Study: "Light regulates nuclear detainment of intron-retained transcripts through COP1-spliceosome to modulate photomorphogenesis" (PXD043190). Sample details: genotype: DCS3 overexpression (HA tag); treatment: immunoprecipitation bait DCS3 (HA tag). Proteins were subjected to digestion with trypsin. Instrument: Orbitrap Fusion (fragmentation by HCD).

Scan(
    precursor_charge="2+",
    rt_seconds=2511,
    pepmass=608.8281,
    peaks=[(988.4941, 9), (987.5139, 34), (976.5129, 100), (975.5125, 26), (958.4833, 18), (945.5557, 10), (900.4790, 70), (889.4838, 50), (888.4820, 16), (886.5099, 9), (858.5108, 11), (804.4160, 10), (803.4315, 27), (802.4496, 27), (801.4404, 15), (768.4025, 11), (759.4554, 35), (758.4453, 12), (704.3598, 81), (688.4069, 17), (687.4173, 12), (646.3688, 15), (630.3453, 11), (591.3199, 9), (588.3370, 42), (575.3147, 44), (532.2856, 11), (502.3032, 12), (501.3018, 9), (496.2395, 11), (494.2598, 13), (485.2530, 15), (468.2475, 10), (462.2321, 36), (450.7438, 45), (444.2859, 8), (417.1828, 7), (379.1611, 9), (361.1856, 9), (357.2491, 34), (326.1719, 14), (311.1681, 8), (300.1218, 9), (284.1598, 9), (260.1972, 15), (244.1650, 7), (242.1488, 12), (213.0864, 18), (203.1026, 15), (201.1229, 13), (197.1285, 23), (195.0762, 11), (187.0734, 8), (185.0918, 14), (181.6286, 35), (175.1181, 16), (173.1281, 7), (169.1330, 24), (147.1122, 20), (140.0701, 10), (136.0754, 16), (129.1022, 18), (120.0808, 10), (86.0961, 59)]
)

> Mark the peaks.
mz,ion
86.10,imm(L/I)
129.10,y1-H2O
147.11,y1
242.15,b3
260.20,y2
311.17,b4-H2O
357.25,y3
444.29,y4
501.30,y5
588.34,y6
687.42,y7
801.44,y8
888.48,y9
958.48,y10-NH3
975.51,y10

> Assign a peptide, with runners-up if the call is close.
AGLSSNVSGSPIK (very strong, 99%)
Looks chimeric with: ETSPVELTGER, 2+, precursor 609.30. Ions: y1 175.12, y3 361.19, y4 462.23, y5 575.31, y6 704.36, y7 803.43, y8 900.48, y9 987.51